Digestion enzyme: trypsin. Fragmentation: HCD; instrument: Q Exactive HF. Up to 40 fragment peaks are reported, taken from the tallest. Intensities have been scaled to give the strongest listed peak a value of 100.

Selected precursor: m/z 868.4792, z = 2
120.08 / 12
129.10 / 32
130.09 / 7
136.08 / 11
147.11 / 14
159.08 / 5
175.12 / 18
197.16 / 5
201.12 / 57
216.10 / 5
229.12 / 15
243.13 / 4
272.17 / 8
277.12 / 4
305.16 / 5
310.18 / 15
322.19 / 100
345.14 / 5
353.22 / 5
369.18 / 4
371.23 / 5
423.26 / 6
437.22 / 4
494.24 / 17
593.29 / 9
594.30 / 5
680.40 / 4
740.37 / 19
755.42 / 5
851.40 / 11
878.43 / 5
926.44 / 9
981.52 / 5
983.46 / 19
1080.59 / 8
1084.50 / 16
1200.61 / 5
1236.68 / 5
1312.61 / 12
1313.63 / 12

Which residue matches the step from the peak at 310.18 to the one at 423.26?
It works out to 113.08, which fits leucine or isoleucine (L/I) (residue mass 113.08).

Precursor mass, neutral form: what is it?
Take the m/z, subtract 1.00728, multiply what remains by 2, and you get 1734.944 Da.

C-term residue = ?
That is lysine (K).

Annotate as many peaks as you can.
- y1-H2O, 129.10
- y1-NH3, 130.09
- imm(Y), 136.08
- y1, 147.11
- y2, 310.18
- b3-H2O, 353.22
- b3, 371.23
- y3, 423.26
- y6, 680.40
- y9, 981.52
- y10, 1080.59
- b12, 1200.61
- y12, 1236.68

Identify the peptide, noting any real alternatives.
  KLEEGVVETASGLLYK (99%)

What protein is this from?
peptidylprolyl isomerase (PTTT1_LOCUS2997, A0A8J9X2Q7), residues 12 to 27.

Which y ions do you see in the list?
y1, y2, y3, y6, y9, y10 and y12.